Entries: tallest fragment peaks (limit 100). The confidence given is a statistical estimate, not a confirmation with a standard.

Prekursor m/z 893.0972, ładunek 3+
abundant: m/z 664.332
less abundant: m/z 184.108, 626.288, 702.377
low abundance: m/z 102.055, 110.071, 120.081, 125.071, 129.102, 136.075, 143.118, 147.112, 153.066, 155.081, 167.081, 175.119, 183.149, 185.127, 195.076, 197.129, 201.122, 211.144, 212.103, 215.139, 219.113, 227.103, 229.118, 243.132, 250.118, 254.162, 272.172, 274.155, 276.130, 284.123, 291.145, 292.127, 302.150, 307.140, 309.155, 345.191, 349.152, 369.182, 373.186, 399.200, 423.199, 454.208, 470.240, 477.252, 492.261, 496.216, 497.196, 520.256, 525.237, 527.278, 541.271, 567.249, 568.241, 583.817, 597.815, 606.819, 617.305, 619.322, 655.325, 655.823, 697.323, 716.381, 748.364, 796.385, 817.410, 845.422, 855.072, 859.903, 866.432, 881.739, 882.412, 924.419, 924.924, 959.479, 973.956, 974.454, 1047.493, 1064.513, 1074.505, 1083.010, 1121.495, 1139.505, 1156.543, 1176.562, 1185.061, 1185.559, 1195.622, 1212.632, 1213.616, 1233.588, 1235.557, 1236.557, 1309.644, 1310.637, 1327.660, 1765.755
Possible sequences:
  NPPGFAFVEFEDPRDAADAVRELD 99%
Mods: none
Molecular formula: C119H173N31O40
Theoretical neutral mass: 2676.2456 Da
Protein match: Serine/arginine-rich splicing factor 3 (SRSF3, P84103)
Taxon: Homo sapiens
Residues whose order the peaks leave open: E9-D12, P13-R14, D15-A17, A19-D24
Fragment annotation: 702.377 y6+; 817.410 y7+; 1074.505 y10+; 1327.660 y12+; 664.332 y12++; 924.419 y16++; 973.956 y17++; 1047.493 y18++; 1083.010 y19++; 1156.543 y20++; 1185.061 y21++; 1233.588 y22++; 855.072 y23+++; 212.103 b2+; 309.155 b3+; 229.118 y2-H2O+; 1309.644 y12-H2O+; 1310.637 y12-NH3+; 655.325 y12-H2O++; 655.823 y12-NH3++; 195.076 b2-NH3+; 291.145 b3-H2O+; 292.127 b3-NH3+; 349.152 b4-NH3+; 496.216 b5-NH3+; 184.108 a2+; 155.081 internal PG; 215.139 internal EL-CO; 219.113 internal FA; 243.132 internal EL; 254.162 internal PR; 302.150 internal PGF; 373.186 internal PGFA; 399.200 internal PPGF; 470.240 internal PPGFA; 520.256 internal PGFAF; 617.305 internal PPGFAF; 619.322 internal PGFAFV; 626.288 internal PRDAAD; 102.055 immonium E; 120.081 immonium F; 924.924 y16++ 13C; 974.454 y17++ 13C; 1185.559 y21++ 13C

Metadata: The material is from Homo sapiens. Recorded for this sample: material: breast tumour tissue (FFPE) spiked with super-SILAC mix. The method of fragmentation was HCD.